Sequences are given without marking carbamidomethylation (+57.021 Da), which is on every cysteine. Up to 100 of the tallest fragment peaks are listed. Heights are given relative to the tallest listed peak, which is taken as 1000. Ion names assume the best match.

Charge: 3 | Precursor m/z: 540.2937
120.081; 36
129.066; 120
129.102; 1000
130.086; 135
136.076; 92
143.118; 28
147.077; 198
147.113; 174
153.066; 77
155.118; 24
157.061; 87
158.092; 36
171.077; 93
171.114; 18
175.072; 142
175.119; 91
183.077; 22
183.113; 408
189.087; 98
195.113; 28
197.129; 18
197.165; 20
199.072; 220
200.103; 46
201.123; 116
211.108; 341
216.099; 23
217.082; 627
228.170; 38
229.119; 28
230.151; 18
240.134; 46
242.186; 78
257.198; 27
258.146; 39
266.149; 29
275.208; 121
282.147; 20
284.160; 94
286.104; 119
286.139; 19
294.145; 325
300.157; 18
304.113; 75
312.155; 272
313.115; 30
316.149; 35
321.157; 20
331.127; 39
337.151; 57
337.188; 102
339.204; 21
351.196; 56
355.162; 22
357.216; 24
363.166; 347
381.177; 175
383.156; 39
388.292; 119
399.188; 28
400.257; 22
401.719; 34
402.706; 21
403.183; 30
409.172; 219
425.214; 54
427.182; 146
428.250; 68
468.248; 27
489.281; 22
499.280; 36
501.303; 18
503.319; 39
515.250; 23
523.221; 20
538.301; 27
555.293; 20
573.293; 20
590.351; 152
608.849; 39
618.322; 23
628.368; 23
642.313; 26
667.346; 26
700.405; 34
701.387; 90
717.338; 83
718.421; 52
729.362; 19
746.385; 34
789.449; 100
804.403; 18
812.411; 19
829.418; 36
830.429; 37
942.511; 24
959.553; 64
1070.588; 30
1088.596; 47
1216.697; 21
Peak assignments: 147.113 [y_1 +K]; 275.208 [y_2 +K]; 388.292 [y_3 +L]; 503.319 [y_4 +D]; 590.351 [y_5 +S]; 789.449 [y_7 +AQ]; 959.553 [y_9 +GL]; 1088.596 [y_10 +E]; 1216.697 [y_11 +K]; 608.849 [y_11++]; 175.072 [b_2 +SS]; 304.113 [b_3 +E]; 403.183 [b_4 +V]; 717.338 [b_7 +KEG]; 830.429 [b_8 +L]; 129.102 [y_1-H2O]; 130.086 [y_1-NH3]; 257.198 [y_2-H2O]; 700.405 [y_6-H2O]; 701.387 [y_6-NH3]; 351.196 [y_6-NH3++]; 1070.588 [y_10-H2O]; 157.061 [b_2-H2O]; 286.104 [b_3-H2O]; 642.313 [b_6-H2O]; 812.411 [b_8-H2O]; 147.077 [a_2]; 282.147 [EGL-H2O internal]; 300.157 [EGL internal]; 313.115 [QSD-H2O internal]; 316.149 [SEV internal]; 331.127 [QSD internal]; 339.204 [EVK-H2O internal]; 357.216 [EVK internal]; 428.250 [KEGL internal]
Assignment: SSEVKEGLAQSDLKK [near certain]
PTMs: none | Elemental formula: C68H119N19O26 | Mass error: +1.2 ppm | Explained intensity: 38% | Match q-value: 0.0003 | Source protein: Glutamyl-tRNA(Gln) amidotransferase subunit C (gatC, Q73Q67) | Location: 69-83 | Measured neutral mass: 1617.859 Da

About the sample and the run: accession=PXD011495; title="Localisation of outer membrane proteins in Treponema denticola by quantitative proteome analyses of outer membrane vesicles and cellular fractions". The sample material stems from Treponema denticola ATCC 35405. Cleavage enzyme: trypsin. The instrument was Q Exactive, and the fragmentation method was HCD.